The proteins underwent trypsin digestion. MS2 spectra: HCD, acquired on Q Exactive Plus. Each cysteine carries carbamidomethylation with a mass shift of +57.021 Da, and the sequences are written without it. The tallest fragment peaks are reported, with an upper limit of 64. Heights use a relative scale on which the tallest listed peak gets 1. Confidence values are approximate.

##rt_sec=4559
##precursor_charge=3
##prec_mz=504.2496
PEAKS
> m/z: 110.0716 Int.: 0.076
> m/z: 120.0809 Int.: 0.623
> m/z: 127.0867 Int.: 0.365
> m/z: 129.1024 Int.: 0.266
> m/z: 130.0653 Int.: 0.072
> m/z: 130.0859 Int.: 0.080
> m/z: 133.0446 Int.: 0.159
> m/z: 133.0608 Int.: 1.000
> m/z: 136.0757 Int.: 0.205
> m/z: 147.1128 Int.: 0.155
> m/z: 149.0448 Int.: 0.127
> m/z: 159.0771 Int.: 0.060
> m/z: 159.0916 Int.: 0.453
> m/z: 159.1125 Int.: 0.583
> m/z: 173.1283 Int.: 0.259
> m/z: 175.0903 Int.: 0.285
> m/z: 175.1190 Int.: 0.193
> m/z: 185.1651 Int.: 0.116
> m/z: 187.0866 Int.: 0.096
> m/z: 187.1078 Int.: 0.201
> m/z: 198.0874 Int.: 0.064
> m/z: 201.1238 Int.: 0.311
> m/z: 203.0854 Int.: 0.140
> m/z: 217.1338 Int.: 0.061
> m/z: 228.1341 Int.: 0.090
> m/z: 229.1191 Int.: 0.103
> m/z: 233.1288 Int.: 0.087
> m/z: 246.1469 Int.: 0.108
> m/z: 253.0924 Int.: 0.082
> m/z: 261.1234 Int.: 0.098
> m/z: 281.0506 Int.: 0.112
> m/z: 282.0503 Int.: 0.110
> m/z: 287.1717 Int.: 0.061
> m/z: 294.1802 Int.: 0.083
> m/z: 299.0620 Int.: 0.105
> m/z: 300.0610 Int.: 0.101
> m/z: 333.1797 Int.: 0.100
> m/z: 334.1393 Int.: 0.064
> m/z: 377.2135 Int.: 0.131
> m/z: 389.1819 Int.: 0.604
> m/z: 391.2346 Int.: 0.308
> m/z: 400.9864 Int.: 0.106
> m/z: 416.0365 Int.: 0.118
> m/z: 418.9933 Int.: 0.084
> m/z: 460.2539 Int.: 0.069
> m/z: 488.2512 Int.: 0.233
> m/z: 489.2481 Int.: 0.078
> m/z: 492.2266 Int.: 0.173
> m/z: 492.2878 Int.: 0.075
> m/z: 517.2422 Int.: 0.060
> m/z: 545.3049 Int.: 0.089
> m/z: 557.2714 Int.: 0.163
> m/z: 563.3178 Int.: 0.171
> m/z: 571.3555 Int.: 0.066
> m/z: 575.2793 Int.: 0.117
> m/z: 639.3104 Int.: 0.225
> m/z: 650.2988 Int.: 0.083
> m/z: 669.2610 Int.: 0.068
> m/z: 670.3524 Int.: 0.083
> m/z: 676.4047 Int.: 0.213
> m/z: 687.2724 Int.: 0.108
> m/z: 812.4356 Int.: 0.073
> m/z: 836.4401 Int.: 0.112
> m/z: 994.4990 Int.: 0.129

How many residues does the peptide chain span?
Peptide length = 15 residues.

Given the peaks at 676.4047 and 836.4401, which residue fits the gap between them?
Peak-to-peak difference 160.0354; matches cysteine (C) with carbamidomethylation, residue mass 160.0306.

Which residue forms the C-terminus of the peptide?
K = lysine.

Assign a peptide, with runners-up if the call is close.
{"AMASGVSACLATPFK": "99%"}

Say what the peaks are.
147.11: y1 +K, 294.18: y2 +F, 391.23: y3 +P, 492.29: y4 +T, 563.32: y5 +A, 676.40: y6 +L, 836.44: y7 +C, 994.50: y9 +SA, 203.09: b2 +AM, 517.24: b6, 129.10: y1-18, 130.09: y1-17, 545.30: y5-18, 489.25: y9-17^2, 175.09: a2, 120.08: immonium F, 133.04: immonium C(cam)

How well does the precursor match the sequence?
Since the calculated m/z is 504.2513, the error works out to -3.3 ppm.

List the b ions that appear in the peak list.
b2 and b6.

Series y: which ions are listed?
y1, y2, y3, y4, y5, y6, y7 and y9.

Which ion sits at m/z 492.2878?
The peak at m/z 492.2878 comes from y4, that is, the last 4 residues (TPFK), charge 1+.